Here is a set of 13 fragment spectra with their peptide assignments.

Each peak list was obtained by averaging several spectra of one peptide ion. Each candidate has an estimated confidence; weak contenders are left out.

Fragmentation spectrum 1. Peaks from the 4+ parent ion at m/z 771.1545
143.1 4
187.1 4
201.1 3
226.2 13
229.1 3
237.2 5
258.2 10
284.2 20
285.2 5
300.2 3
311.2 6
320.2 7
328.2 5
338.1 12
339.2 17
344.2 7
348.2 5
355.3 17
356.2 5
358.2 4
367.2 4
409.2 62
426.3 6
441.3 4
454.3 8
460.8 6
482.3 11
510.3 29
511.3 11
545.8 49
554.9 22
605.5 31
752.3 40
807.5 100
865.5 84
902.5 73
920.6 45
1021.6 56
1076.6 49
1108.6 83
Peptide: KVADALTNAASHLDDLPGALSTLSDLHAHK - 90%
Monoisotopic mass: 3080.5891 Da
Matched intensity: 49%
Backbone bonds with an ion: 7 of 29
Order taken from the database: K1-L20, S24-D25, L26-H27, H29-K30
Fragment annotation: 284.2 -> y2, 355.3 -> y3, 356.2 -> y3 M+1, 460.8 -> y8²⁺, 554.9 -> y10²⁺, 605.5 -> y5, 807.5 -> y7, 902.5 -> y8-H2O, 920.6 -> y8, 1021.6 -> y9, 1108.6 -> y10

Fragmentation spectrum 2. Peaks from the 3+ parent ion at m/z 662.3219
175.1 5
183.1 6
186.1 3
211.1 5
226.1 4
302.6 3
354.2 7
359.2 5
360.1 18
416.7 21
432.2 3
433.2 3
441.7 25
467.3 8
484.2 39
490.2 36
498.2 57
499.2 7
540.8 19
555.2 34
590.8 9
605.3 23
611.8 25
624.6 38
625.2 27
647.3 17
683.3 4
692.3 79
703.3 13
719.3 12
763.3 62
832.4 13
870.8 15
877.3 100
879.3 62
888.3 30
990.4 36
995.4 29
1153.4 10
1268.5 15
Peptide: LPQQIHDYLNASDWER - 99%
Monoisotopic mass: 1983.9439 Da
Matched intensity: 72%
Backbone bonds with an ion: 13 of 15
Order taken from the database: W14-E15
Fragment annotation: 175.1 -> y1, 183.1 -> a2, 211.1 -> b2, 359.2 -> b6²⁺, 416.7 -> b7²⁺, 467.3 -> b4, 490.2 -> y3, 498.2 -> b8²⁺, 555.2 -> b9²⁺, 605.3 -> y4, 611.8 -> b10²⁺, 624.6 -> y15³⁺, 647.3 -> b11²⁺, 692.3 -> y5, 703.3 -> y11²⁺, 763.3 -> y6, 832.4 -> b7, 877.3 -> y7, 888.3 -> y14²⁺, 990.4 -> y8, 995.4 -> b8, 1153.4 -> y9, 1268.5 -> y10

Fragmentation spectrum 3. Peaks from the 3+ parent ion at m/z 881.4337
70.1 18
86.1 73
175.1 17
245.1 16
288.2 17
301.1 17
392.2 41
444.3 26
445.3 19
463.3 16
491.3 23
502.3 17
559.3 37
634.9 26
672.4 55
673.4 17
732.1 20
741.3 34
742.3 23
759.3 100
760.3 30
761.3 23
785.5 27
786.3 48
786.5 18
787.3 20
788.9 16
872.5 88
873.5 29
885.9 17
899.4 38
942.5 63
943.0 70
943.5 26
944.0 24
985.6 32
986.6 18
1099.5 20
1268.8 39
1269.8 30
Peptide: EEGSEQVPPMSEDELISIIDGVLR - 90%
Monoisotopic mass: 2641.2793 Da
Matched intensity: 54%
Backbone bonds with an ion: 9 of 23
Order taken from the database: E1-V7, P8-L15, G21-V22
Fragment annotation: 70.1 -> imm(P), 86.1 -> imm(L/I), 175.1 -> y1, 288.2 -> y2, 444.3 -> y4, 559.3 -> y5, 672.4 -> y6, 673.4 -> y6 M+1, 741.3 -> b7-H2O, 759.3 -> b7, 760.3 -> b7 M+1, 785.5 -> y7, 872.5 -> y8, 873.5 -> y8 M+1, 885.9 -> b16²⁺, 942.5 -> y17²⁺, 985.6 -> y9, 986.6 -> y9 M+1

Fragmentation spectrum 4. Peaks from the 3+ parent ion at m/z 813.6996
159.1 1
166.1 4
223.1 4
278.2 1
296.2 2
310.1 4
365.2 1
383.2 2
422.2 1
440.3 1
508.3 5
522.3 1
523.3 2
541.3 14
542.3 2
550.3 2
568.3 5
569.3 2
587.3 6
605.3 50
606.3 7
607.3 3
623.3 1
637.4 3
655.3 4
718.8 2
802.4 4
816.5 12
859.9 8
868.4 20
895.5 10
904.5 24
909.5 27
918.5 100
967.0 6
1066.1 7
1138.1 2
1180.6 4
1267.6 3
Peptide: ETSLHSPSNTSASHGQGGVPPTSGM[Oxidation] - 90%
Monoisotopic mass: 2438.0768 Da
Matched intensity: 37%
Backbone bonds with an ion: 9 of 24
Order taken from the database: E1-H5, P7-Q16, P21-T22
Fragment annotation: 166.1 -> y1, 223.1 -> y2, 310.1 -> y3, 508.3 -> y5, 541.3 -> b16³⁺, 550.3 -> b5-H2O, 568.3 -> b5, 569.3 -> b5 M+1, 587.3 -> y6-H2O, 605.3 -> y6, 606.3 -> y6 M+1, 637.4 -> b6-H2O, 655.3 -> b6, 802.4 -> b16-H2O²⁺, 868.4 -> b18²⁺

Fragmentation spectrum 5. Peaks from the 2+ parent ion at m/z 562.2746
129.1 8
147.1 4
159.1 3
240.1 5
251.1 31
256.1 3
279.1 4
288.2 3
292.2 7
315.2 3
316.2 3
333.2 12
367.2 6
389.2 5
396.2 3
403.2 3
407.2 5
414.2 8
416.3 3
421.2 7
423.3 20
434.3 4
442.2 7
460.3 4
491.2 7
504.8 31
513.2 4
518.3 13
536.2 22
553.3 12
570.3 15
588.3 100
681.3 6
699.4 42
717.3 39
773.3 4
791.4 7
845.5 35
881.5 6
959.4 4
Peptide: DYKEPGTWK - 99%
Monoisotopic mass: 1122.5346 Da
Matched intensity: 77%
Backbone bonds with an ion: 8 of 8
Order taken from the database: none
Fragment annotation: 129.1 -> y1-H2O, 147.1 -> y1, 159.1 -> imm(W), 251.1 -> a2, 279.1 -> b2, 315.2 -> y2-H2O, 333.2 -> y2, 389.2 -> b3-H2O, 407.2 -> b3, 416.3 -> y3-H2O, 423.3 -> y7²⁺, 434.3 -> y3, 491.2 -> y4, 504.8 -> y8²⁺, 518.3 -> b4-H2O, 536.2 -> b4, 553.3 -> parent-H2O²⁺, 570.3 -> y5-H2O, 588.3 -> y5, 717.3 -> y6, 773.3 -> b7-H2O, 791.4 -> b7, 845.5 -> y7, 959.4 -> b8-H2O

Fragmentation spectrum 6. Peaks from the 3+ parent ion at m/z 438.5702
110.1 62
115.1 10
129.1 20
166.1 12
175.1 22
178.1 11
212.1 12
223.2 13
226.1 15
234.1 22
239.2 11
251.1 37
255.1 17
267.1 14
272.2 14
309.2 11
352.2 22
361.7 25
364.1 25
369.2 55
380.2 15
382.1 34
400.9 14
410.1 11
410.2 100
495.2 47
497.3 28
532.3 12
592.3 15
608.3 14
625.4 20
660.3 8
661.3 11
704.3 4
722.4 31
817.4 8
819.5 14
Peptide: LHEDPPQKPPR - 99%
Monoisotopic mass: 1312.6888 Da
Matched intensity: 70%
Backbone bonds with an ion: 9 of 10
Order taken from the database: L1-H2
Fragment annotation: 110.1 -> imm(H), 175.1 -> y1, 223.2 -> a2, 251.1 -> b2, 255.1 -> y2-NH3, 272.2 -> y2, 352.2 -> a3 or y3-NH3, 361.7 -> y6²⁺, 369.2 -> y3, 380.2 -> b3, 410.2 -> y7²⁺, 495.2 -> b4, 497.3 -> y4, 532.3 -> y9²⁺, 592.3 -> b5, 608.3 -> y5-NH3, 625.4 -> y5, 704.3 -> y6-H2O, 722.4 -> y6, 817.4 -> b7, 819.5 -> y7

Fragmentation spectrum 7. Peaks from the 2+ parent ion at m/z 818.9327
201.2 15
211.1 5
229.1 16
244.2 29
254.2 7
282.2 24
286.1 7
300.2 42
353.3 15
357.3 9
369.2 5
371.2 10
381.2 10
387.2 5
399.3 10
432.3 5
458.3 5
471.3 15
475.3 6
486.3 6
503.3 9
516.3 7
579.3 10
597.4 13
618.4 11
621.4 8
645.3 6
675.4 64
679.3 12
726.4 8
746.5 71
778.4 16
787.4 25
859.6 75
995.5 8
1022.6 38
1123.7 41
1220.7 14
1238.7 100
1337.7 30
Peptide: EVAVDTYLAGFNLPK - 99%
Monoisotopic mass: 1635.8508 Da
Matched intensity: 82%
Backbone bonds with an ion: 12 of 14
Order taken from the database: E1-V2, P14-K15
Fragment annotation: 201.2 -> a2, 211.1 -> b2-H2O, 229.1 -> b2, 244.2 -> y2, 282.2 -> b3-H2O, 300.2 -> b3, 357.3 -> y3, 371.2 -> a4, 381.2 -> b4-H2O, 399.3 -> b4, 471.3 -> y4, 486.3 -> a5, 597.4 -> b6-H2O, 618.4 -> y5, 675.4 -> y6, 746.5 -> y7, 778.4 -> b7, 859.6 -> y8, 1022.6 -> y9, 1123.7 -> y10, 1220.7 -> y11-H2O, 1238.7 -> y11, 1337.7 -> y12

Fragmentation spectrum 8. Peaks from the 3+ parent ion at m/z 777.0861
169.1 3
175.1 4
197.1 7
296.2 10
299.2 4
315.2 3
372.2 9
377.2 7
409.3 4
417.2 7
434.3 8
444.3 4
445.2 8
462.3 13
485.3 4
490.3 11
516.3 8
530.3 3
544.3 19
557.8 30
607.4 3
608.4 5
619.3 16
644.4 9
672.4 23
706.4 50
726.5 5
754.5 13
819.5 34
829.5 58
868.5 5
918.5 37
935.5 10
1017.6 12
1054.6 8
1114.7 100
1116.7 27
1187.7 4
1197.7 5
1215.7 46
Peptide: FSGGLPLPPSYVPVVLSELSDR - 99%
Monoisotopic mass: 2328.2365 Da
Matched intensity: 82%
Backbone bonds with an ion: 12 of 21
Order taken from the database: F1-L5, P6-L7, P8-Y11, S20-D21
Fragment annotation: 175.1 -> y1, 377.2 -> y3, 434.3 -> a5, 444.3 -> b5-H2O, 445.2 -> b5-NH3, 462.3 -> b5, 490.3 -> y4, 557.8 -> y10²⁺, 607.4 -> y11²⁺, 608.4 -> b12²⁺, 619.3 -> y5, 644.4 -> a7, 672.4 -> b7, 706.4 -> y6, 819.5 -> y7, 829.5 -> y15²⁺, 918.5 -> y8, 935.5 -> b10-H2O, 1017.6 -> y9, 1114.7 -> y10, 1116.7 -> b11, 1197.7 -> b12-H2O, 1215.7 -> b12

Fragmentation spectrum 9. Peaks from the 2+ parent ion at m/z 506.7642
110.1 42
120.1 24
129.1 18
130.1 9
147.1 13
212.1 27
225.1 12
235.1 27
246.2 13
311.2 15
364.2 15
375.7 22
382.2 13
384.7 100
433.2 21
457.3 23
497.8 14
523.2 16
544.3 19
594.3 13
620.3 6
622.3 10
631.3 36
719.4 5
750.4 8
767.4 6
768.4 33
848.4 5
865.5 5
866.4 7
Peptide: FPHSSPNVK - 99%
Monoisotopic mass: 1011.5138 Da
Matched intensity: 70%
Backbone bonds with an ion: 7 of 8
Order taken from the database: P6-N7
Fragment annotation: 110.1 -> imm(H), 129.1 -> y1-H2O, 147.1 -> y1, 235.1 -> b4²⁺, 246.2 -> y2, 364.2 -> b3-H2O, 382.2 -> b3, 384.7 -> y7²⁺, 433.2 -> y8²⁺, 457.3 -> y4, 497.8 -> parent-H2O²⁺, 544.3 -> y5, 631.3 -> y6, 767.4 -> b7, 768.4 -> y7, 865.5 -> y8, 866.4 -> b8

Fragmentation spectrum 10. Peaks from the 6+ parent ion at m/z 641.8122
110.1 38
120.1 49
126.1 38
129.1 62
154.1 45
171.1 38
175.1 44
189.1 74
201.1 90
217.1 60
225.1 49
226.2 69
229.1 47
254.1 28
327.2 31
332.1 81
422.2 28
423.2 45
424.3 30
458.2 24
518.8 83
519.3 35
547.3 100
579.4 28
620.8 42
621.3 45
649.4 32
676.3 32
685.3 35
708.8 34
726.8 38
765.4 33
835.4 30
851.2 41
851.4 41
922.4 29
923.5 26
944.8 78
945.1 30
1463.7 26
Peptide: SEDLSTGVPKPPAASILHSHSYSDEFGPSGTDFTRR - 90%
Monoisotopic mass: 3844.8293 Da
Matched intensity: 35%
Backbone bonds with an ion: 7 of 35
Order taken from the database: S1-E2, L4-D24, F26-G27, P28-D32, F33-R35
Fragment annotation: 110.1 -> imm(H), 120.1 -> imm(F), 175.1 -> y1, 189.1 -> a2, 217.1 -> b2, 332.1 -> b3, 518.8 -> y9²⁺, 579.4 -> y4, 620.8 -> y11²⁺, 685.3 -> y12²⁺, 922.4 -> y8-NH3, 944.8 -> b19²⁺ or y26³⁺

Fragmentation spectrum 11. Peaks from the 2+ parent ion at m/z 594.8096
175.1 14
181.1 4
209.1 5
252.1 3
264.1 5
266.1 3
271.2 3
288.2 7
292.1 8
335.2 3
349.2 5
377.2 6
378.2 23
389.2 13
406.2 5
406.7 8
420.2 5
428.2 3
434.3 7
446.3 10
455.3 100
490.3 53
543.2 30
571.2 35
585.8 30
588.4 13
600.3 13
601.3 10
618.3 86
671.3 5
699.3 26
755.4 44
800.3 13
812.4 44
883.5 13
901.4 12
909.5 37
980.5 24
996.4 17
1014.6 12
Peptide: Q[Gln->pyro-Glu]PAPGHQTTLR - 99%
Monoisotopic mass: 1187.6047 Da
Matched intensity: 89%
Backbone bonds with an ion: 9 of 10
Order taken from the database: Q1-P2
Fragment annotation: 175.1 -> y1, 181.1 -> a2, 209.1 -> b2, 252.1 -> a3, 271.2 -> y2-NH3, 288.2 -> y2, 349.2 -> a4, 377.2 -> b4, 378.2 -> y6²⁺, 389.2 -> y3, 406.2 -> a5, 406.7 -> y7²⁺, 434.3 -> b5, 446.3 -> y8-H2O²⁺, 455.3 -> y8²⁺, 490.3 -> y4, 571.2 -> b6, 585.8 -> parent-H2O²⁺, 600.3 -> y5-H2O, 618.3 -> y5, 671.3 -> a7, 699.3 -> b7, 755.4 -> y6, 800.3 -> b8, 812.4 -> y7, 883.5 -> b9-H2O, 901.4 -> b9, 909.5 -> y8, 980.5 -> y9, 996.4 -> b10-H2O, 1014.6 -> b10

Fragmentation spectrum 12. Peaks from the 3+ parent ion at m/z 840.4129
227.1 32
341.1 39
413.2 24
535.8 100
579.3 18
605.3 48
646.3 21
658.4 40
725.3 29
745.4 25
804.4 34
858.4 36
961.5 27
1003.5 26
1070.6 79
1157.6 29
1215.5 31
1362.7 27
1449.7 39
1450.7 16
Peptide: LASFWAQPQDAFSPEVSPEVWK - 90%
Monoisotopic mass: 2518.2169 Da
Matched intensity: 77%
Backbone bonds with an ion: 7 of 21
Order taken from the database: L1-W5, A6-Q7, P8-A11, P14-V16, P18-K22
Fragment annotation: 535.8 -> y9²⁺, 579.3 -> y10²⁺, 605.3 -> b5, 658.4 -> y5, 725.3 -> b13²⁺, 745.4 -> y6, 804.4 -> b7, 858.4 -> y15²⁺, 1070.6 -> y9, 1157.6 -> y10, 1215.5 -> b11, 1362.7 -> b12, 1449.7 -> b13, 1450.7 -> b13 M+1

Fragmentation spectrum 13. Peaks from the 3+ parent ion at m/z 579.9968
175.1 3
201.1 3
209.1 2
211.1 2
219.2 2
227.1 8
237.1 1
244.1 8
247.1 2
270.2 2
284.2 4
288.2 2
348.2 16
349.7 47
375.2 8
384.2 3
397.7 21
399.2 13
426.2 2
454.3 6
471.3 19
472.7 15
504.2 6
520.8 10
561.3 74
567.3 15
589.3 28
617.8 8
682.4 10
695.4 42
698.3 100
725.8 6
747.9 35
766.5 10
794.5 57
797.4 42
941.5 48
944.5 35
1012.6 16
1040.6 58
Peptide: SRPILQVFVHGESLR - 99%
Monoisotopic mass: 1736.9686 Da
Matched intensity: 98%
Backbone bonds with an ion: 12 of 14
Order taken from the database: S1-R2, P3-I4
Fragment annotation: 175.1 -> y1, 227.1 -> b2-NH3, 244.1 -> b2, 270.2 -> y2-H2O, 284.2 -> b5²⁺, 288.2 -> y2, 348.2 -> b6²⁺, 349.7 -> y6²⁺, 375.2 -> y3, 397.7 -> b7²⁺, 399.2 -> y7²⁺, 454.3 -> b4, 471.3 -> b8²⁺, 472.7 -> y8²⁺, 504.2 -> y4, 520.8 -> b9²⁺, 561.3 -> y5, 567.3 -> b5, 589.3 -> b10²⁺, 617.8 -> b11²⁺, 682.4 -> b12²⁺, 695.4 -> b6, 698.3 -> y6, 725.8 -> b13²⁺, 747.9 -> y13²⁺, 766.5 -> a7, 794.5 -> b7, 797.4 -> y7, 941.5 -> b8, 944.5 -> y8, 1012.6 -> a9, 1040.6 -> b9

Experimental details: The sample comes from Rattus norvegicus. Note that fragmentation was by CID. Expect fragment mass errors of up to 0.5 m/z.